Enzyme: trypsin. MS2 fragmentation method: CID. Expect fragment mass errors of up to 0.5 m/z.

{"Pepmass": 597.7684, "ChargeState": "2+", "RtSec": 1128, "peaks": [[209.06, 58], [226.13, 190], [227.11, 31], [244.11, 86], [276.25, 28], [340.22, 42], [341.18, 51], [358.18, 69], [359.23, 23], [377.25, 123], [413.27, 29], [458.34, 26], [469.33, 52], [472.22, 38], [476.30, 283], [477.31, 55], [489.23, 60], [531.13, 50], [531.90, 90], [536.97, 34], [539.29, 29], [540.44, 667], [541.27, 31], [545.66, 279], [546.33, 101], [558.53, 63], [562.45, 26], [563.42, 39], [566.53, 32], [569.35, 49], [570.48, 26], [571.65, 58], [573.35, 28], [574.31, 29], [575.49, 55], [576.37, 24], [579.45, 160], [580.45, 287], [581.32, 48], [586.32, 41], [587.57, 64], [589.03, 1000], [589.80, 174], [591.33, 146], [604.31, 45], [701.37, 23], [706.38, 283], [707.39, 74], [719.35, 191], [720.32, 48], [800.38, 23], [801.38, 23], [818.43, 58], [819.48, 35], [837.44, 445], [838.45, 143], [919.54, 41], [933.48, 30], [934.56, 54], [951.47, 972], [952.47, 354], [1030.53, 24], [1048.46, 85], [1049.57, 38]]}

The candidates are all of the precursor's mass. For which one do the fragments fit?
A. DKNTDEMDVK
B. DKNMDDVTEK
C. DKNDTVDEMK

Choose B, DKNMDDVTEK.

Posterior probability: 99%
Fragment annotation:
226.13 → b2-18
244.11 → b2
276.25 → y2
340.22 → b3-18
341.18 → b3-17
358.18 → b3
377.25 → y3
458.34 → y4-18
472.22 → b4-17
476.30 → y4
477.31 → y4+i
489.23 → b4
540.44 → y9(2+)
573.35 → y5-18
574.31 → y5-17
586.32 → b5-18
589.03 → precursor-18(2+)
591.33 → y5
604.31 → b5
701.37 → b6-18
706.38 → y6
707.39 → y6+i
719.35 → b6
720.32 → b6+i
800.38 → b7-18
801.38 → b7-17
818.43 → b7
837.44 → y7
838.45 → y7+i
919.54 → b8
933.48 → y8-18
951.47 → y8
952.47 → y8+i
1030.53 → b9-18
1048.46 → b9
1049.57 → b9+i